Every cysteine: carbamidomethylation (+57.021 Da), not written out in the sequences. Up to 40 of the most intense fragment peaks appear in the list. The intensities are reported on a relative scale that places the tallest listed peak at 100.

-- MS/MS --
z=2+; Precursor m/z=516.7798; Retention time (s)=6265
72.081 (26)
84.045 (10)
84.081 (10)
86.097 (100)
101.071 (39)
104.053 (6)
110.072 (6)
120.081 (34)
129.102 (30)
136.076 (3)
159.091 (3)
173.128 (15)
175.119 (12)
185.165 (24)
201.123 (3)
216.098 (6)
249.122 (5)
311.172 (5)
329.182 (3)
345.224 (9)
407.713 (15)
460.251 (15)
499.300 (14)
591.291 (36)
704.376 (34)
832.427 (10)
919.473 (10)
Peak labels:
m/z 175.119: y1 +R
m/z 345.224: y3 +VA
m/z 460.251: y4 +D
m/z 591.291: y5 +M
m/z 704.376: y6 +L
m/z 832.427: y7 +Q
m/z 919.473: y8 +S
m/z 201.123: b2 +LS
m/z 329.182: b3 +Q
m/z 407.713: y7-H2O++
m/z 311.172: b3-H2O
m/z 173.128: a2
m/z 216.098: SQ internal
m/z 72.081: V immonium
m/z 84.045: Q-NH3 immonium
m/z 86.097: L/I immonium
m/z 101.071: Q immonium
m/z 104.053: M immonium
Peptide: LSQLMDVAR
Posterior probability: 99%
PTMs: none; Elemental formula: C43H77N13O14S; Theoretical neutral mass: 1031.5434 Da; Precursor mass error: +1.6 ppm; Explained intensity: 73%; Bond coverage: 7 of 8; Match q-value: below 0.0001; Taxon: Pseudomonas putida; Measured neutral mass: 1031.545 Da

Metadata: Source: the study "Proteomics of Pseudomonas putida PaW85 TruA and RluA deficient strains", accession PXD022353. The origin of the sample is Pseudomonas putida KT2440. Sample conditions: strain: PaW85 (KT2440 isogenic); material: whole cells; genotype: wild type; medium: M9 glucose + casamino acids; time: mid-log phase. Cleaved with trypsin. Spectrometer: LTQ Orbitrap XL.